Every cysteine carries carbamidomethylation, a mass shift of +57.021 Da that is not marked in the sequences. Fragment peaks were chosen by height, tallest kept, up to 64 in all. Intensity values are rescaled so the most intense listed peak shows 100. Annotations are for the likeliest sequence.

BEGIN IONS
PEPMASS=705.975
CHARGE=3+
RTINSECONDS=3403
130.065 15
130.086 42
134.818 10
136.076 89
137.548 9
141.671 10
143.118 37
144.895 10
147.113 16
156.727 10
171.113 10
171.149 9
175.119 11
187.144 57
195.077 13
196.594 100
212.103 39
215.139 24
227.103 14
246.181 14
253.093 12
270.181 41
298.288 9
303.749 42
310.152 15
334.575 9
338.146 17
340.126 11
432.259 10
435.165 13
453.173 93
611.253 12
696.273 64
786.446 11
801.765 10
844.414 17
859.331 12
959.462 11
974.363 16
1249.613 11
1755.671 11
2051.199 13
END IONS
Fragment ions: 147.113 [y1] | 246.181 [y2] | 432.259 [y3] | 844.414 [y7] | 338.146 [b3] | 453.173 [b4] | 696.273 [b6] | 859.331 [b7] | 974.363 [b8] | 130.086 [y1-NH3] | 435.165 [b4-H2O] | 310.152 [a3] | 212.103 [internal-PN] | 227.103 [internal-PE] | 253.093 [internal-HD] | 340.126 [internal-SHD] | 136.076 [imm(Y)]
Top hit: [Acetyl]-ASHDWGYDSPNGPEEWVK
Confidence: 99%
Modifications: acetylation on the N-terminus
Formula: C95H126N24O32
Matched intensity: 50%
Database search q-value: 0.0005
Protein match: Carbonic anhydrase (CA1, F6ZBG0)
Measured neutral mass: 2114.903 Da

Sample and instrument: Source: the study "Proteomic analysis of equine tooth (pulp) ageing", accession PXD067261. Derived from Equus caballus. Sample details: material: dental pulp of cheek tooth; extract: guanidine hydrochloride extract. Digested with trypsin. What were the spectra measured on? Q Exactive HF.